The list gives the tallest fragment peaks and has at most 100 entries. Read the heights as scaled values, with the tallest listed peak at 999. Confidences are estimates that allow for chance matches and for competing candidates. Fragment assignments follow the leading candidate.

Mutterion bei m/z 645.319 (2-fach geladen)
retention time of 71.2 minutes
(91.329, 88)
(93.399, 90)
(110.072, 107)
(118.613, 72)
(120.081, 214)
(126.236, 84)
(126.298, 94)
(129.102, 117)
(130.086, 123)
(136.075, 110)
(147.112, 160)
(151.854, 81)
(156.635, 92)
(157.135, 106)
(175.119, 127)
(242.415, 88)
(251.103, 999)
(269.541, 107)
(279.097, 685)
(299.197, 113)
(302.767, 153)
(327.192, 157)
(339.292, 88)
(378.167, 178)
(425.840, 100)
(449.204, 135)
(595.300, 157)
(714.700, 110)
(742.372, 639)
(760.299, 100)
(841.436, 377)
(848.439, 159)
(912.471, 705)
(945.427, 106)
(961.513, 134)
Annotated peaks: [(175.12, "y_1 +R"), (595.30, "y_4 +WYA"), (742.37, "y_5 +F"), (841.44, "y_6 +V"), (912.47, "y_7 +A"), (279.10, "b_2 +DY"), (378.17, "b_3 +V"), (449.20, "b_4 +A"), (251.10, "a_2"), (120.08, "F immonium"), (136.08, "Y immonium")]
ID: DYVAVFWYAR, 99%
Mods: none
Explained intensity: 62%
Bonds covered: 6 of 9
Observed mass: 1288.623 Da

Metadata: This sample is of Drosophila melanogaster origin. Sample conditions: material: flight muscle. The proteins had been digested by trypsin. Measured on Q Exactive HF (HCD).